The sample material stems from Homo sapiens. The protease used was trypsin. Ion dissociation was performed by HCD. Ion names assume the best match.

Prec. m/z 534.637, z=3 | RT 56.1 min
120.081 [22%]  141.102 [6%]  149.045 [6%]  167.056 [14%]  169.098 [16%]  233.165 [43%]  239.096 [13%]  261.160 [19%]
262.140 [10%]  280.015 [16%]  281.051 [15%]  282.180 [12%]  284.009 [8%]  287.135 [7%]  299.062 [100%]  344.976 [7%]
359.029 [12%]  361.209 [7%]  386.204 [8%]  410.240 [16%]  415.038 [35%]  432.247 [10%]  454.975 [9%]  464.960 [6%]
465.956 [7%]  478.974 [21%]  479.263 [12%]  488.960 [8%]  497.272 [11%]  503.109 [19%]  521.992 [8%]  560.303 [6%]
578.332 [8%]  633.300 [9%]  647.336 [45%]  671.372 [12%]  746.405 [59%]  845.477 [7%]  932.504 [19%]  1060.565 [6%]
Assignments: y7 at 746.405, y6 at 647.336, a2 at 233.165, F immonium at 120.081, b2 at 261.160, y9 at 932.504, int(PA) at 169.098, int(PALQ) at 410.240, int(PAL) at 282.180, y13++ at 671.372, int(PALQS) at 497.272, y2 at 262.140, y4 at 432.247, int(VSQA) at 386.204, y3 at 361.209, y8 at 845.477, int(SQA) at 287.135, y5 at 560.303, int(PA-CO) at 141.102, y10 at 1060.565
Ranking:
1) LFPALQSVVSQAVDK (99%)
PTMs: none; Formula: C73H120N18O22; Cleavages seen: 10 of 14; Protein match: Coiled-coil domain-containing protein 116 (CCDC116, Q8IYX3); Position in protein: 309-323; Protein's organism: Homo sapiens; Observed mass: 1600.889 Da; Order not fixed by the main ion series: L1-F2, P3-L5, D14-K15